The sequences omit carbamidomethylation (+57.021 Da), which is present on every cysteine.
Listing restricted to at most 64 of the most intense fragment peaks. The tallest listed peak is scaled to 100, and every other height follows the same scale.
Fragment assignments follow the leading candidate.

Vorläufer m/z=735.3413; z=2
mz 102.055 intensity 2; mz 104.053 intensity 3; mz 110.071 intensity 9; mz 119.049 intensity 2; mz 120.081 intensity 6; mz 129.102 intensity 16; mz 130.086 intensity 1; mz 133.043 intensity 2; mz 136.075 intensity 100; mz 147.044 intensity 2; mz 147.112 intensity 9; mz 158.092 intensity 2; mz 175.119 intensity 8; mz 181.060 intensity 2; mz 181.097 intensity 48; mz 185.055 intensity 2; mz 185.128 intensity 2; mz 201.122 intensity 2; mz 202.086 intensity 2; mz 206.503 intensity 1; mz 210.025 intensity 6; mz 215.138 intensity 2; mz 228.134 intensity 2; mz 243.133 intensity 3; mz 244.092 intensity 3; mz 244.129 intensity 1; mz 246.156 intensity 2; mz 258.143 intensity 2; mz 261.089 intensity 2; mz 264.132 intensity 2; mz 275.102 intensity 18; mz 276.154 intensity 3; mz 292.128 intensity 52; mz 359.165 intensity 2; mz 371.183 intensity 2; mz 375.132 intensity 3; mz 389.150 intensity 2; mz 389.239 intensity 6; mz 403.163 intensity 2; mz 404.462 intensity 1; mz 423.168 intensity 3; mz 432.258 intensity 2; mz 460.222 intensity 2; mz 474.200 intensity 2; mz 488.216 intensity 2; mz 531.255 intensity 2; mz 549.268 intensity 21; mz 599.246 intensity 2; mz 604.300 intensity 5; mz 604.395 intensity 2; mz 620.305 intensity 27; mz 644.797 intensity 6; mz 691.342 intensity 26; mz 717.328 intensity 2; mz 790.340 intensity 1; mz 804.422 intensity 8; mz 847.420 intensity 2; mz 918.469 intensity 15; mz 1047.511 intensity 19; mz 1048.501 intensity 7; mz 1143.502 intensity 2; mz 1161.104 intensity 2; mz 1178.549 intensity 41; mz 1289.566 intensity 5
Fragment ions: [(147.11, "y1"), (276.15, "y2"), (389.24, "y3"), (549.27, "y4"), (620.31, "y5"), (691.34, "y6"), (804.42, "y7"), (918.47, "y8"), (1047.51, "y9"), (1178.55, "y10"), (292.13, "b2"), (423.17, "b3"), (129.10, "y1-H2O"), (130.09, "y1-NH3"), (258.14, "y2-H2O"), (531.26, "y4-H2O"), (644.80, "y11-H2O 2+"), (275.10, "b2-NH3"), (264.13, "a2"), (185.13, "int LA"), (215.14, "int LE-CO"), (228.13, "int NL"), (243.13, "int LE"), (244.09, "int EN"), (261.09, "int ME"), (375.13, "int MEN"), (389.15, "int QME"), (403.16, "int CLE"), (474.20, "int ACLE"), (488.22, "int MENL"), (102.06, "E immonium"), (104.05, "M immonium"), (133.04, "C(cam) immonium"), (136.08, "Y immonium"), (1048.50, "y9 iso1")]
Peptide call: YQMENLAACLEK
P(correct): 0.99
Matched intensity: 77%
Observed mass: 1468.668 Da
Residues whose order the peaks leave open: Y1-Q2

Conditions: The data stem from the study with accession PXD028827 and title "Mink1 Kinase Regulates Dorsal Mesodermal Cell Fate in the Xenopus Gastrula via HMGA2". Sample organism: Xenopus tropicalis. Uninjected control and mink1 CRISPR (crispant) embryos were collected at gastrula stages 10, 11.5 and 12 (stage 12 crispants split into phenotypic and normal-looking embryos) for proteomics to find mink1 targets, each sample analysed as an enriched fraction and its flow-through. Experimental condition: material: whole embryo lysate, soluble fraction; genotype: wild type; treatment: uninjected control; time: stage 10. Acquisition was done on LTQ Orbitrap Elite.